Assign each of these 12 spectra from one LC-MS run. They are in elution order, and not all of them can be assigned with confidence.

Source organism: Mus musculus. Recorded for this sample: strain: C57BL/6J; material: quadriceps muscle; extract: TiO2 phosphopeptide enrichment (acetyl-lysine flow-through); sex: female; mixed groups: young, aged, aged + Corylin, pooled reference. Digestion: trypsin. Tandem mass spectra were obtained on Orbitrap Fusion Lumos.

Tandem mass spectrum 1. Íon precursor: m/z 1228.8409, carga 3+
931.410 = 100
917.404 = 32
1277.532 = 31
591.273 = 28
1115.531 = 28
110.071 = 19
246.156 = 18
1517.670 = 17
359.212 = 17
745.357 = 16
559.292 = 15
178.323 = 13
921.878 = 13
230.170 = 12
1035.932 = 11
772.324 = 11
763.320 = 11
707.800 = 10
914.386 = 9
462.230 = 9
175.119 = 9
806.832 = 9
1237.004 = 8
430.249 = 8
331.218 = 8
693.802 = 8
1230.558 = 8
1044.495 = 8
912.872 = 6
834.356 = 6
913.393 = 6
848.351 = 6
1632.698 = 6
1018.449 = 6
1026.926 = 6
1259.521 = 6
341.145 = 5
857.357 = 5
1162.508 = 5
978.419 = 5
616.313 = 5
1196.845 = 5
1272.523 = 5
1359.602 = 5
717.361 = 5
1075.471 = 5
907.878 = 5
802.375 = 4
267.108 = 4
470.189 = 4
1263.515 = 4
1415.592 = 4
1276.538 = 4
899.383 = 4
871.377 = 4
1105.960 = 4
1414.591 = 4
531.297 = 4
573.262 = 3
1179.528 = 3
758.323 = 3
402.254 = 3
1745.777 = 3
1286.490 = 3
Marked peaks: 175.119 y1 +R, 246.156 y2 +A, 462.230 y4 +SE, 591.273 y5 +E, 763.320 y7 +GD, 834.356 y8 +A, 931.410 y9 +P, 1044.495 y10 +I, 1115.531 y11 +A, 1230.558 y12 +D, 359.212 b1 +(+229.16)-E, 430.249 b2 +A, 559.292 b3 +E, 616.313 b4 +G, 745.357 b5 +E, 802.375 b6 +G, 917.404 b7 +N(+0.98), 1018.449 b8 +T, 1075.471 b9 +G, 1162.508 b10 +S, 1277.532 b11 +D, 1414.591 b12 +H, 707.800 b12 2+, 573.262 y5-H2O, 913.393 y9-H2O, 914.386 y9-NH3, 1259.521 b11-H2O, 806.832 b14-NH3 2+, 857.357 b15-NH3 2+, 921.878 b16-NH3 2+, 978.419 b17-NH3 2+, 1035.932 b18-NH3 2+, 331.218 a1, 402.254 a2, 531.297 a3, 717.361 a5, 341.145 internal PAGD, 470.189 internal PAGDE, 110.071 imm H, 230.170 intact tag, 1415.592 b12 M+1
Suggested sequence: (+229.16)-EAEGEGN(+0.98)TGSDHQSTELDGT(+79.97)QDAIPAGDESEAR picked at isotope +1
Probability: 0.90
Observed mass: 3683.501 Da (M+1 peak)
Residues whose order the peaks leave open: Q13-Q21, G27-D28, S30-E31

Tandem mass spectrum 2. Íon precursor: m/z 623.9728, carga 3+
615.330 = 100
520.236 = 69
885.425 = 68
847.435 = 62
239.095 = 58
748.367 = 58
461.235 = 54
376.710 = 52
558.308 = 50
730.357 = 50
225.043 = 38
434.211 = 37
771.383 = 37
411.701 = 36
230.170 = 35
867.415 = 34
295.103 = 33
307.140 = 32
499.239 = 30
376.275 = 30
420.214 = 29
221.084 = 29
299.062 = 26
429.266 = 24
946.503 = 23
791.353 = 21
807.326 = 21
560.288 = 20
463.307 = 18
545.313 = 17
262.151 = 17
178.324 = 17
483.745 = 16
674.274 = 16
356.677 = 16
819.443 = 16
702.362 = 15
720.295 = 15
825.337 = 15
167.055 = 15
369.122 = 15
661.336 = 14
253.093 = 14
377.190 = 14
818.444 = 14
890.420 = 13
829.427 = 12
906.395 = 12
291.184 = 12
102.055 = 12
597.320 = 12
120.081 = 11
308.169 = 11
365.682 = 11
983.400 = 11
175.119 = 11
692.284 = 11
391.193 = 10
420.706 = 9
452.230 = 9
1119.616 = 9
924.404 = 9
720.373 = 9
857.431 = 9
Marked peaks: 175.119 y1 +R, 262.151 y2 +S, 391.193 y3 +E, 520.236 y4 +E, 825.337 y6 +SW(+31.99), 924.404 y7 +V, 560.288 b3 +(+229.16)-NTD, 661.336 b4 +T, 748.367 b5 +S, 847.435 b6 +V, 946.503 b7 +V, 720.295 y5-H2O, 807.326 y6-H2O, 906.395 y7-H2O, 730.357 b5-H2O, 829.427 b6-H2O, 720.373 a5, 819.443 a6, 102.055 imm E, 230.170 intact tag
Suggested sequence: (+229.16)-NTDTSVVVSW(+31.99)EESR
Probability: 0.90
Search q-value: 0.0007
Observed mass: 1868.897 Da
Residues whose order the peaks leave open: N1-D3, S9-W10

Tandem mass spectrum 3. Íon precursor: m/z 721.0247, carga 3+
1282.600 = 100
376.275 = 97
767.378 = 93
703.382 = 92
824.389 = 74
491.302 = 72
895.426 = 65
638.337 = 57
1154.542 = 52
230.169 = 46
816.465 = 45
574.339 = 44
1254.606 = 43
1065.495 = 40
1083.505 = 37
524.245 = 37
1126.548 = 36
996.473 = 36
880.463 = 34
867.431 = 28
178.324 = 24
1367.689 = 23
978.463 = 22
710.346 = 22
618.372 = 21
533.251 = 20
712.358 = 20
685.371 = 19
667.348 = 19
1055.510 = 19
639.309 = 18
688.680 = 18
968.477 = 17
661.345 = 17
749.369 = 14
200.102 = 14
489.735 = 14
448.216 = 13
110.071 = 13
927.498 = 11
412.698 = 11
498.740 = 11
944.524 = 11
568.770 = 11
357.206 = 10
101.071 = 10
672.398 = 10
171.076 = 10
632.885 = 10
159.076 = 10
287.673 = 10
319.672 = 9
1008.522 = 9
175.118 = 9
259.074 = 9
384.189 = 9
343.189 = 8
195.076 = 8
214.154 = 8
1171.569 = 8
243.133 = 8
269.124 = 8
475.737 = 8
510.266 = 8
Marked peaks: 376.275 y1 +K(+229.16), 510.266 b2 +(+229.16)-LE(+37.96), 639.309 b3 +E, 710.346 b4 +A, 824.389 b6 +GG, 895.426 b7 +A, 996.473 b8 +T, 1083.505 b9 +S, 1154.542 b10 +A, 1282.600 b11 +Q, 749.369 y4-NH3, 978.463 b8-H2O, 1065.495 b9-H2O, 867.431 a7, 968.477 a8, 1055.510 a9, 1126.548 a10, 1254.606 a11, 101.071 imm Q
Suggested sequence: (+229.16)-LEEAGGATSAQIEM(+15.99)NK(+229.16) and a potassium ion in place of a proton (+37.956 Da), position not fixed by the fragments
Probability: 0.90
Observed mass: 2160.052 Da

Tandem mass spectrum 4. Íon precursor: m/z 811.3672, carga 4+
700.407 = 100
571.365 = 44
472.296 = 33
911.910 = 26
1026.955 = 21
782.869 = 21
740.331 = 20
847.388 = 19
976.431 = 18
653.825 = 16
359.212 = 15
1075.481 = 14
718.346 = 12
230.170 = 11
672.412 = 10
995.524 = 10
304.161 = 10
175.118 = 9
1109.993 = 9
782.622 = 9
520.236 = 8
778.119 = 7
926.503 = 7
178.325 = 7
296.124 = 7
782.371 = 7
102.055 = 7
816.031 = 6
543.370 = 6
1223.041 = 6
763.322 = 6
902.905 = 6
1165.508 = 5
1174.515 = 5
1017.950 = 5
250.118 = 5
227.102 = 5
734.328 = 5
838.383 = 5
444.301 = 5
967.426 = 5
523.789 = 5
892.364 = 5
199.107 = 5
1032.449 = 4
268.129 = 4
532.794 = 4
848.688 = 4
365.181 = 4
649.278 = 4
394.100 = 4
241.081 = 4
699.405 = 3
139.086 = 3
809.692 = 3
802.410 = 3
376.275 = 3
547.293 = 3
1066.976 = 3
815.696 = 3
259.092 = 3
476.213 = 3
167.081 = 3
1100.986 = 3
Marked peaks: 175.118 y1 +R, 304.161 y2 +E, 520.236 y4 +SE, 649.278 y5 +E, 763.322 y6 +N, 892.364 y7 +E, 653.825 y9 2+ +GK(+229.16), 718.346 y10 2+ +Q(+0.98), 782.869 y11 2+ +E, 359.212 b1 +(+229.16)-E, 472.296 b2 +L, 571.365 b3 +V, 700.407 b4 +E, 926.503 b6 +PE, 838.383 y12-NH3 2+, 902.905 y13-NH3 2+, 967.426 y14-NH3 2+, 1017.950 y15-NH3 2+, 995.524 b7-H3PO4, 1075.481 b7-H2O, 444.301 a2, 543.370 a3, 672.412 a4, 199.107 internal PT, 227.102 internal EP, 241.081 internal EE-H2O, 259.092 internal EE, 394.100 internal PES(+79.97), 102.055 imm E, 230.170 intact tag
Suggested sequence: (+229.16)-ELVEPES(+79.97)PTEEQEQ(+0.98)GK(+229.16)ENESEER picked at isotope +1
Probability: 0.75
Alternative assignments: (+229.16)-ELVEPES(+79.97)PTEEQEQGK(+229.16)ENESEER picked at isotope +2, 0.05; (+229.16)-ELVEPES(+79.97)PTEEQ(+0.98)EQGK(+229.16)ENESEER picked at isotope +1, 0.05
The 1 Da shift has two readings: isotope or deamidation.
Observed mass: 3241.440 Da (M+1 peak)

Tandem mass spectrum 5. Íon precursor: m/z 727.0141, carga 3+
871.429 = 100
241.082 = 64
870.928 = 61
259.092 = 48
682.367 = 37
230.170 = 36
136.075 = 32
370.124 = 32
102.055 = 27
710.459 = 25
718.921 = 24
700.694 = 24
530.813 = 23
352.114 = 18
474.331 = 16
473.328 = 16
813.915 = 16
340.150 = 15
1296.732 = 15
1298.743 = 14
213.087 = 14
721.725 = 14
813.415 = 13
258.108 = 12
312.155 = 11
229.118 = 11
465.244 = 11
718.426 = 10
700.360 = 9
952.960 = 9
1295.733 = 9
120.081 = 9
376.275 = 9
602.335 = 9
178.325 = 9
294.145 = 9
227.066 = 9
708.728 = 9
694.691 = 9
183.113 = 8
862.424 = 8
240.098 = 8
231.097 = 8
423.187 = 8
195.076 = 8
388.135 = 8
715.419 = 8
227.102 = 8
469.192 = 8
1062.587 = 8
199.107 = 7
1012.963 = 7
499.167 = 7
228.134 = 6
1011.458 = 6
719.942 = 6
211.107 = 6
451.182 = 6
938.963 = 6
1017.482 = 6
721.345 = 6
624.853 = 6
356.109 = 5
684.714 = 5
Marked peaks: 465.244 y5 2+, 602.335 b4, 715.419 b5 +I, 721.345 parent-NH3 3+, 102.055 imm E, 136.075 imm Y, 230.170 intact tag
Suggested sequence: (+229.16)-DGSLIC(+45.99)Q(+0.98)AGEPGK(+229.16)Y(+79.97)R
Probability: 0.15
Alternative assignments: (+229.16)-DGSLIC(+45.99)QAGEPGK(+229.16)Y(+79.97)R picked at isotope +1, 0.10
The 1 Da shift has two readings: isotope or deamidation.
Observed mass: 2178.020 Da

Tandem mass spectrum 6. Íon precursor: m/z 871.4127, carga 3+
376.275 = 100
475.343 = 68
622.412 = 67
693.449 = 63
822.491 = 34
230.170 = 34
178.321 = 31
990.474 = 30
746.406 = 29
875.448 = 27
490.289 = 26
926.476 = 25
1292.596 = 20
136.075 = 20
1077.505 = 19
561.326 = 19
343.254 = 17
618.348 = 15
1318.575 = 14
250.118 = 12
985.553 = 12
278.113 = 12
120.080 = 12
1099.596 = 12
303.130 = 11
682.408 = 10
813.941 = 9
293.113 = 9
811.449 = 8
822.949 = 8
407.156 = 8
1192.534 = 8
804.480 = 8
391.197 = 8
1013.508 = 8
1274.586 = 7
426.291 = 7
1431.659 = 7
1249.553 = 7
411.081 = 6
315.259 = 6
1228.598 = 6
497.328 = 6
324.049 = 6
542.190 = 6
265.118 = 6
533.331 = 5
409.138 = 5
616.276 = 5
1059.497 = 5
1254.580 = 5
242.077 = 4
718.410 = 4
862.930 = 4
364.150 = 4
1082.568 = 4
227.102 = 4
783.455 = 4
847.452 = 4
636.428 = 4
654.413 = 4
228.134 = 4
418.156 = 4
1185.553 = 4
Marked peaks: 376.275 y1 +K(+229.16), 475.343 y2 +V, 622.412 y3 +F, 693.449 y4 +A, 822.491 y5 +E, 985.553 y6 +Y, 1099.596 y7 +N, 343.254 b1 +(+229.16)-L, 490.289 b2 +M(+15.99), 561.326 b3 +A, 618.348 b4 +G, 746.406 b5 +Q, 875.448 b6 +E, 990.474 b7 +D, 1077.505 b8 +S, 1192.534 b9 +N(+0.98), 1249.553 b10 +G, 804.480 y5-H2O, 1082.568 y7-NH3, 426.291 b2-CH4SO, 497.328 b3-CH4SO, 682.408 b5-CH4SO, 811.449 b6-CH4SO, 926.476 b7-CH4SO, 1013.508 b8-CH4SO, 1059.497 b8-H2O, 1185.553 b10-CH4SO, 315.259 a1, 533.331 a3, 718.410 a5, 847.452 a6, 228.134 internal IN, 250.118 internal NY-CO, 265.118 internal YE-CO, 278.113 internal NY, 293.113 internal YE, 364.150 internal YEA, 391.197 internal INY, 407.156 internal NYE, 120.080 imm F, 136.075 imm Y, 230.170 intact tag
Suggested sequence: (+229.16)-LM(+15.99)AGQEDSN(+0.98)GC(+45.99)INYEAFVK(+229.16) picked at isotope +2
Probability: 0.90
Observed mass: 2611.216 Da (M+2 peak)
Residues whose order the peaks leave open: C11-I12

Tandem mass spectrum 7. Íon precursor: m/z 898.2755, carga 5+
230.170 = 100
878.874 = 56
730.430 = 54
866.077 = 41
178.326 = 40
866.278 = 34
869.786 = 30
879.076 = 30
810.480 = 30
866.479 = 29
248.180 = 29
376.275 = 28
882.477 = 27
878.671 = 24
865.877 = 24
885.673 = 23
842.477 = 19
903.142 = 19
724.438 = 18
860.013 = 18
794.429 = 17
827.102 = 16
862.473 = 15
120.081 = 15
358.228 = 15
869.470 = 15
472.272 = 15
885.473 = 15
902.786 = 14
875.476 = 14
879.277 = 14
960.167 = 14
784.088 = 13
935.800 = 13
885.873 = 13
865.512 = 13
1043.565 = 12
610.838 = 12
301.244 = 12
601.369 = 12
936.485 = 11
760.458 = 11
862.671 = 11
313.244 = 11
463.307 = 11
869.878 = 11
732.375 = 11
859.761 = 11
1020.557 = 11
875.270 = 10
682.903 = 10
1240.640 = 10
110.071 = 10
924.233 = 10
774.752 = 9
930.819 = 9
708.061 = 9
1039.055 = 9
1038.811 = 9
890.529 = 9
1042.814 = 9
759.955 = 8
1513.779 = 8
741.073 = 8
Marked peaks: 376.275 y1 +K(+229.16), 463.307 y2 +S, 794.429 y5 +PSM(+15.99), 682.903 y8 2+ +VNK(+229.16), 842.477 y11 2+ +TAF, 1020.557 y14 2+ +EQV, 358.228 b1 +(+229.16)-Q, 472.272 b2 +N, 730.430 y5-CH4SO, 810.480 y11-CH4SO 2+, 120.081 imm F, 230.170 intact tag
Suggested sequence: (+229.16)-QNPS(+79.97)PGARLSQDK(+229.16)QSLAEEQVTAFVNK(+229.16)PSM(+15.99)SK(+229.16) picked at isotope +2
Probability: 0.75
Alternative assignments: (+229.16)-QNPSPGARLS(+79.97)Q(+0.98)DK(+229.16)QSLAEEQVTAFVNK(+229.16)PSM(+15.99)SK(+229.16) picked at isotope +1, 0.05
Observed mass: 4486.341 Da (M+2 peak)

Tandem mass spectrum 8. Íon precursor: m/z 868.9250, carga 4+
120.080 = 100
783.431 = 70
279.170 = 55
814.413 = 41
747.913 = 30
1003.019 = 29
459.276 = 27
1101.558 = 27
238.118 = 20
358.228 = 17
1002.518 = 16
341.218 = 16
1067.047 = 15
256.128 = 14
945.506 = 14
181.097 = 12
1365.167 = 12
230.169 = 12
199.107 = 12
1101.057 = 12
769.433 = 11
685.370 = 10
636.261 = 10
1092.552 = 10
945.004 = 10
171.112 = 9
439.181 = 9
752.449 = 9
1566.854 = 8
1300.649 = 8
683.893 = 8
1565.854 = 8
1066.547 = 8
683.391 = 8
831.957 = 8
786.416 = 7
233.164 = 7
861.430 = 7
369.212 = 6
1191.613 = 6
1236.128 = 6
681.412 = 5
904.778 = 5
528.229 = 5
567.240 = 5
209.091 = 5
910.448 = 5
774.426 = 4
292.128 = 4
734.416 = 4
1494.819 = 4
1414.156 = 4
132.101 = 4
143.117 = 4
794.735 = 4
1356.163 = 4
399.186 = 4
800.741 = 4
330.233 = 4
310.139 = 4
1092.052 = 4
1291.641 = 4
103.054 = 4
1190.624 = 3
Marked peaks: 132.101 y1 +L, 279.170 y2 +F, 358.228 b1 +(+229.16)-Q, 459.276 b2 +T, 685.370 b4 +PE, 814.413 b5 +E, 683.391 b8 2+ +PPK(+229.16), 1494.819 b9 +E, 747.913 b9 2+, 1565.854 b10 +A, 783.431 b10 2+, 831.957 b11 2+ +P, 945.004 b13 2+ +PE, 1002.518 b14 2+ +D, 1066.547 b15 2+ +Q, 774.426 b10-H2O 2+, 1101.057 b16-H3PO4 2+, 330.233 a1, 786.416 a5, 143.117 internal GI-CO, 171.112 internal GI, 181.097 internal TP-H2O, 199.107 internal TP, 238.118 internal PTG-H2O, 256.128 internal PTG, 369.212 internal PTGI, 399.186 internal PTAE, 439.181 internal PPED, 528.229 internal PTAEE, 567.240 internal PPEDQ, 681.412 internal EPPK(+229.16), 752.449 internal PPK(+229.16)EA, 120.080 imm F, 230.169 intact tag, 683.893 b8 2+ M+1, 945.506 b13 2+ M+1, 1003.019 b14 2+ M+1, 1067.047 b15 2+ M+1, 1101.558 b16-H3PO4 2+ M+1, 1566.854 b10 M+1
Suggested sequence: (+229.16)-QTPEEPPK(+229.16)EAPPEDQS(+79.97)PTAEEPTGIFL
Probability: 0.90
Alternative assignments: (+229.16)-QTPEEPPK(+229.16)EAPPEDQSPTAEEPT(+79.97)GIFL, 0.05
Localization is not certain.
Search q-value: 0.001
Observed mass: 3471.671 Da
Residues whose order the peaks leave open: P3-E4, P6-K8, P12-E13, S16-I25

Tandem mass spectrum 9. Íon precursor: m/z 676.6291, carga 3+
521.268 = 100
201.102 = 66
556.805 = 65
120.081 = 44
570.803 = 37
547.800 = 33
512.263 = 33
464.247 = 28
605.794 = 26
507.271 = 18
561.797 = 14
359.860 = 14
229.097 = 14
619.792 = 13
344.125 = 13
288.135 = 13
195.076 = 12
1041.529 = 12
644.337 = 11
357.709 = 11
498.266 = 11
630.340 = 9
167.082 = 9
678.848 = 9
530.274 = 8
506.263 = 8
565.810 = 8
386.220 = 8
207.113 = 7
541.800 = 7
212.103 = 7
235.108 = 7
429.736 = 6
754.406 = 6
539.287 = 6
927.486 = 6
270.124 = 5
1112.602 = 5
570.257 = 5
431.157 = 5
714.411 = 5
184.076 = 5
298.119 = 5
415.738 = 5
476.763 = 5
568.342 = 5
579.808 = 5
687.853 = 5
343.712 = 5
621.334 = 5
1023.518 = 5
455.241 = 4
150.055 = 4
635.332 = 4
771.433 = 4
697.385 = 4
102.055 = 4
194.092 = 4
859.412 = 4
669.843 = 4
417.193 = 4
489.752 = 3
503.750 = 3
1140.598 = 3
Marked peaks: 714.411 b5, 357.709 b5 2+, 771.433 b6 +G, 386.220 b6 2+, 429.736 b7 2+ +S, 570.257 b9 2+ +S(+79.97)N, 619.792 b10 2+ +V, 568.342 b4-NH3, 697.385 b5-NH3, 754.406 b6-NH3, 927.486 b8-H3PO4, 464.247 b8-H3PO4 2+, 1041.529 b9-H3PO4, 521.268 b9-H3PO4 2+, 1140.598 b10-H3PO4, 570.803 b10-H3PO4 2+, 644.337 b11-H3PO4 2+, 687.853 b12-H3PO4 2+, 102.055 imm E, 120.081 imm F
Suggested sequence: (+229.16)-RAGAEGSS(+79.97)NVFSM(+15.99)FDQ
Probability: 0.55
Alternative assignments: (+229.16)-RAGAEGS(+79.97)SNVFSM(+15.99)FDQ, 0.10
Localization is not certain.
Observed mass: 2026.865 Da

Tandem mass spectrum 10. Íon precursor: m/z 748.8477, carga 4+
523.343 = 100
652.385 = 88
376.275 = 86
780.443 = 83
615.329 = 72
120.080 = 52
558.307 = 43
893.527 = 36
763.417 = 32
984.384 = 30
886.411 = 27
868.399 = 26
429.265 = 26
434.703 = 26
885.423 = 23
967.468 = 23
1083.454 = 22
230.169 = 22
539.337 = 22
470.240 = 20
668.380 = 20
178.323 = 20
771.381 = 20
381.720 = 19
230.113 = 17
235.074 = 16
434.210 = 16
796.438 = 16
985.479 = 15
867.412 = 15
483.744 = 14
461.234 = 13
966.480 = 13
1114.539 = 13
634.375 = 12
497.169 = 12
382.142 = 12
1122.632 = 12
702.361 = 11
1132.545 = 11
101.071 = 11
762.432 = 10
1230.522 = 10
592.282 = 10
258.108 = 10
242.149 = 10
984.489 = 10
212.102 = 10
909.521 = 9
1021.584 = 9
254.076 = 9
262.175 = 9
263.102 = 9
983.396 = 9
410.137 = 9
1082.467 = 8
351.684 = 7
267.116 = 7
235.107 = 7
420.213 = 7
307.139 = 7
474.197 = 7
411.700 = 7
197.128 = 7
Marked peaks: 376.275 y1 +K(+229.16), 523.343 y2 +F, 262.175 y2 2+, 652.385 y3 +E, 780.443 y4 +Q, 893.527 y5 +L, 634.375 y3-H2O, 762.432 y4-H2O, 763.417 y4-NH3, 381.720 y4-H2O 2+, 470.240 b2-NH3, 967.468 b7-H3PO4, 230.113 internal EQ-CO, 242.149 internal LQ, 258.108 internal EQ, 101.071 imm Q, 120.080 imm F, 230.169 intact tag
Suggested sequence: (+229.16)-QES(+79.97)EQGPC(+45.99)RRHM(+15.99)EASLQEFK(+229.16) picked at isotope +2
Probability: 0.60
Alternative assignments: (+229.16)-QESEQGPC(+45.99)RRHM(+15.99)EAS(+79.97)LQEFK(+229.16) picked at isotope +2, 0.20
Localization is not certain.
Observed mass: 2991.362 Da (M+2 peak)

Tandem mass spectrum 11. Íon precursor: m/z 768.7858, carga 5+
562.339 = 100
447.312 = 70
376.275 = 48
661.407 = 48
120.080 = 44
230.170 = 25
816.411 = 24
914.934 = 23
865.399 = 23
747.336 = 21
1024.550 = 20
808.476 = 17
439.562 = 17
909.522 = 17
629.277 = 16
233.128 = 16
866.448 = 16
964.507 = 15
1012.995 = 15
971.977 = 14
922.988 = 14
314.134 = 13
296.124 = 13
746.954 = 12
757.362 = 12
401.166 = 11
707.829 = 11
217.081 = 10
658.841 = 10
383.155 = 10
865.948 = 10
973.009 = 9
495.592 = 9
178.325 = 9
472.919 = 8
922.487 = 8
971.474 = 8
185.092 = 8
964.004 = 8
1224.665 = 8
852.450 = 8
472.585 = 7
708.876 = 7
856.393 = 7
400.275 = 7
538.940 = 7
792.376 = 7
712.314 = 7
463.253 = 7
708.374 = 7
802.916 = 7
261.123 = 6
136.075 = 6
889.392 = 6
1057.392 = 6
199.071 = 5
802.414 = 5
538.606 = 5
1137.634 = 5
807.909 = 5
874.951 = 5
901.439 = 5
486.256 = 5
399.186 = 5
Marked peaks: 376.275 y1 +K(+229.16), 447.312 y2 +A, 562.339 y3 +D, 661.407 y4 +V, 808.476 y5 +F, 909.522 y6 +T, 1024.550 y7 +D, 1137.634 y8 +L, 1224.665 y9 +S, 400.275 b2 +(+229.16)-GI, 1057.392 b7, 707.829 b8 2+ +K(+229.16), 757.362 b9 2+ +V, 865.399 b11 2+ +SQ(+0.98), 914.934 b12 2+ +V, 971.474 b13 2+ +L, 747.336 b5-H3PO4, 658.841 b8-H3PO4 2+, 708.374 b9-H3PO4 2+, 816.411 b11-H3PO4 2+, 856.393 b11-H2O 2+, 865.948 b12-H3PO4 2+, 922.487 b13-H3PO4 2+, 973.009 b14-H3PO4 2+, 1012.995 b14-H2O 2+, 185.092 internal PS, 199.071 internal SQ(+0.98)-H2O, 217.081 internal SQ(+0.98), 233.128 internal PY-CO, 261.123 internal PY, 296.124 internal PSE-H2O, 314.134 internal PSE, 401.166 internal PSES, 629.277 internal PSESLD, 120.080 imm F, 136.075 imm Y, 230.170 intact tag, 708.876 b9-H3PO4 2+ M+1, 866.448 b12-H3PO4 2+ M+1, 922.988 b13-H3PO4 2+ M+1, 971.977 b13 2+ M+1
Suggested sequence: (+229.16)-GIC(+45.99)ES(+79.97)PDK(+229.16)VSQ(+0.98)VLTPYPSESLDTFVDAK(+229.16)
Probability: 0.90
Observed mass: 3838.893 Da
Residues whose order the peaks leave open: G1-I2, C3-D7, S10-Q11, T14-E19

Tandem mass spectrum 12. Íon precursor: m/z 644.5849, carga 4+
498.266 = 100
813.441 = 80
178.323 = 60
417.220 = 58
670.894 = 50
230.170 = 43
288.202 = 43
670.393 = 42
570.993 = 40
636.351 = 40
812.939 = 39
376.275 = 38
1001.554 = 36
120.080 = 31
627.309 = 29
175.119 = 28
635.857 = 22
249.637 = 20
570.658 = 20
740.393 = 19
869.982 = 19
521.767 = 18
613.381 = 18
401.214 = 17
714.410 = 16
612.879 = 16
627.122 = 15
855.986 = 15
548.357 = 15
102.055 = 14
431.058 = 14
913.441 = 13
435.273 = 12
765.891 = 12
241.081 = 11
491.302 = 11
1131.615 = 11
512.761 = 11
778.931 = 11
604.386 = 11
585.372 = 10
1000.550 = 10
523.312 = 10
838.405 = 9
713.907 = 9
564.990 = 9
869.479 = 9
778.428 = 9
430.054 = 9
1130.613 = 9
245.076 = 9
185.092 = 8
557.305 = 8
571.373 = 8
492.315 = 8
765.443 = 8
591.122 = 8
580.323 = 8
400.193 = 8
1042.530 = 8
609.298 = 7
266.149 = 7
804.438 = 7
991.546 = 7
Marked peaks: 175.119 y1 +R, 401.214 y3 +PE, 498.266 y4 +P, 249.637 y4 2+, 627.309 y5 +E, 740.393 y6 +L, 435.273 b5 2+, 548.357 b7 2+ +IL, 612.879 b8 2+ +E, 670.393 b9 2+ +N(+0.98), 609.298 y5-H2O, 812.939 b12-H3PO4 2+, 869.479 b13-H3PO4 2+, 102.055 imm E, 230.170 intact tag, 613.381 b8 2+ M+1, 670.894 b9 2+ M+1
Suggested sequence: (+229.16)-RLLQEILEN(+0.98)S(+79.97)ESLLEPPER
Probability: 0.90
Observed mass: 2574.310 Da
Residues whose order the peaks leave open: R1-E5, S10-L13, P17-E18